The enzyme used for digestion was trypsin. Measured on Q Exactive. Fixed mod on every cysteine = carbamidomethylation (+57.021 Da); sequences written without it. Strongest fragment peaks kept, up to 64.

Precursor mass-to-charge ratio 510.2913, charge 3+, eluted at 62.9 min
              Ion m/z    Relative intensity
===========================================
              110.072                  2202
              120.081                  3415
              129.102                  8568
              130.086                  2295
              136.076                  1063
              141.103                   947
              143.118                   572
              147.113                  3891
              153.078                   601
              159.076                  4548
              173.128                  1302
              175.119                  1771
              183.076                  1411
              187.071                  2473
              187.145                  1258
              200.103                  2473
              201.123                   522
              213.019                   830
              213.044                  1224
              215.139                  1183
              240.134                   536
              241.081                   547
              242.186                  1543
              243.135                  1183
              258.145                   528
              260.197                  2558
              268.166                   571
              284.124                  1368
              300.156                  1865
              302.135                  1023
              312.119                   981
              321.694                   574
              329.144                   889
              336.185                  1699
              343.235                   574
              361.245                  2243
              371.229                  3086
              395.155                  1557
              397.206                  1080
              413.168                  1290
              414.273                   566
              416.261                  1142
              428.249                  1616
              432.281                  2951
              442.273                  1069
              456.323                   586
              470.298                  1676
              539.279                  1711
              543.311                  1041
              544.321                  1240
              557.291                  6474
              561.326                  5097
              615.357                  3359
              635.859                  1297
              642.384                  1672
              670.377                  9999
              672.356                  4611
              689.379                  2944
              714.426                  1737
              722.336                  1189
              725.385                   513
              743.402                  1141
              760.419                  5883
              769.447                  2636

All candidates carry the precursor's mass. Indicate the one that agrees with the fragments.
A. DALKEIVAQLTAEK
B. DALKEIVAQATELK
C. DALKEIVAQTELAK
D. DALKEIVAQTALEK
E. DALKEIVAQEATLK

The answer is DALKEIVAQEATLK, option E. Ion types: b and y; matched: 11 for A, 12 for B, 11 for C, 11 for D and 14 for E.

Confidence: firm
Peaks accounted for:
- y1, 147.11
- y2, 260.20
- y3, 361.25
- y4, 432.28
- y5, 561.33
- y6, 689.38
- y7, 760.42
- y11++, 615.36
- b2, 187.07
- b3, 300.16
- b4, 428.25
- b5, 557.29
- b6, 670.38
- b7, 769.45
- y1-H2O, 129.10
- y1-NH3, 130.09
- y2-H2O, 242.19
- y3-H2O, 343.24
- y4-H2O, 414.27
- y5-H2O, 543.31
- y6-NH3, 672.36
- y6-H2O++, 336.19
- y7-NH3, 743.40
- b5-H2O, 539.28
- a2, 159.08
- a6, 642.38
- int(TL-CO), 187.15
- int(AQ), 200.10
- int(TL), 215.14
- int(KE-H2O), 240.13
- int(EI), 243.14
- int(KE), 258.15
- int(EAT-H2O), 284.12
- int(EAT), 302.14
- int(AQE), 329.14
- int(LKE), 371.23
- int(KEIV), 470.30